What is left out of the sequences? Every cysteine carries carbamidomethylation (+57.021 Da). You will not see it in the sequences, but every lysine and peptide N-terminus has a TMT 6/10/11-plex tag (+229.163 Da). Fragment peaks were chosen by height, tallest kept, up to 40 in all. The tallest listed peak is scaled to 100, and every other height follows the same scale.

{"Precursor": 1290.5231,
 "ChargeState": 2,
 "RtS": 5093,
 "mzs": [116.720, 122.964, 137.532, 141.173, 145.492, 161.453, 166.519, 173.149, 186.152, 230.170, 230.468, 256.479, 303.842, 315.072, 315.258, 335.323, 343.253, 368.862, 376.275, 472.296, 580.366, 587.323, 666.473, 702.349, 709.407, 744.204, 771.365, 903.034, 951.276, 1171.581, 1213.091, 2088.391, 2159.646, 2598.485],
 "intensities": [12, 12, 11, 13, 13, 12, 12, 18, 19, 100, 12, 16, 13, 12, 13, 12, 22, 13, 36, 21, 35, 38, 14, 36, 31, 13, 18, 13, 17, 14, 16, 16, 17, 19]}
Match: LEDDS(ph)EES(ph)DAEFDEGFK
Est. probability: 0.99
Alternative assignments: -
PTMs: phosphorylation on S5 and phosphorylation on S8
Monoisotopic mass: 2579.0283 Da
Precursor mass error: +1.3 ppm
Share of listed intensity explained: 53%
Cleavages seen: 8 of 16
Species: Homo sapiens
Neutral mass: 2579.032 Da
Peaks accounted for:
* 376.275 = y1+
* 580.366 = y3+
* 709.407 = y4+
* 1171.581 = y8+
* 343.253 = b1+
* 472.296 = b2+
* 587.323 = b3+
* 702.349 = b4+
* 771.365 = b5-H3PO4+
* 315.258 = a1+
* 230.170 = intact tag

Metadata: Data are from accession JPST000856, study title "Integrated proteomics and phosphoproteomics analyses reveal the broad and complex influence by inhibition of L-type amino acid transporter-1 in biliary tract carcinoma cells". The biological material was derived from Homo sapiens. Experimental condition: strain: HuCCT1; material: biliary tract cancer cells; extract: IMAC phosphopeptide enrichment. Protein cleavage by trypsin. The measurements were made on Q Exactive.